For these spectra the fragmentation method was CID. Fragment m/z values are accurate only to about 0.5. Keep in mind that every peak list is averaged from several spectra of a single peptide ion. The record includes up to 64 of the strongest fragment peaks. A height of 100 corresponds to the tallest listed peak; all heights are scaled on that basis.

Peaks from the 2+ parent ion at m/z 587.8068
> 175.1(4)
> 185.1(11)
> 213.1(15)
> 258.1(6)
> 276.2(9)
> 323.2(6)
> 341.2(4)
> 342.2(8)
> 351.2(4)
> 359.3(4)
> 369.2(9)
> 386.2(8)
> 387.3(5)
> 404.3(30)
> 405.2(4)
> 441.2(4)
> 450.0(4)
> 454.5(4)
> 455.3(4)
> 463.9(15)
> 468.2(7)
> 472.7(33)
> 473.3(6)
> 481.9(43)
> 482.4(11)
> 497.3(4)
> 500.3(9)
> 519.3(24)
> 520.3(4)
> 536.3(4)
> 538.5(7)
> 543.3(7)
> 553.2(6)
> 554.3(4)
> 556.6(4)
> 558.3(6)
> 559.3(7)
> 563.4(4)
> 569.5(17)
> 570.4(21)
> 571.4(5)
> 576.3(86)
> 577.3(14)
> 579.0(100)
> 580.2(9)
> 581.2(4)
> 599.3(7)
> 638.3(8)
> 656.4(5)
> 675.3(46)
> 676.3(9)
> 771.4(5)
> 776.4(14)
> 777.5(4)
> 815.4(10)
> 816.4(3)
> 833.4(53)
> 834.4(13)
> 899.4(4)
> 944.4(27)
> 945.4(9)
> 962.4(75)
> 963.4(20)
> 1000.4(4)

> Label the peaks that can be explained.
y1 = 175.1, y2 = 276.2, y3 = 404.3, y4 = 519.3, y5 = 576.3, y6 = 675.3, y7 = 776.4, y8 = 833.4, y9 = 962.4, y9^2 = 481.9, b2 = 213.1, b3 = 342.2, b5 = 500.3, b6 = 599.3, b7 = 656.4, b8 = 771.4, b9 = 899.4, b10 = 1000.4, y2-18 = 258.1, y3-18 = 386.2, y5-18 = 558.3, y5-17 = 559.3, y8-18 = 815.4, y9-18 = 944.4, y9-18^2 = 472.7, b7-18 = 638.3, a2 = 185.1, precursor-18^2 = 579.0, y3 13C = 405.2, y4 13C = 520.3, y5 13C = 577.3, y6 13C = 676.3, y7 13C = 777.5, y8 13C = 834.4, y9 13C = 963.4

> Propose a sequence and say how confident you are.
VIEGTVGDQTR
Estimated confidence: 0.99

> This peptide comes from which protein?
Protein mmf1, mitochondrial (mmf1, O43003), residues 76 to 86.

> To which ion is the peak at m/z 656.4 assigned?
m/z 656.4: b7, the first 7 residues (VIEGTVG), charge 1+.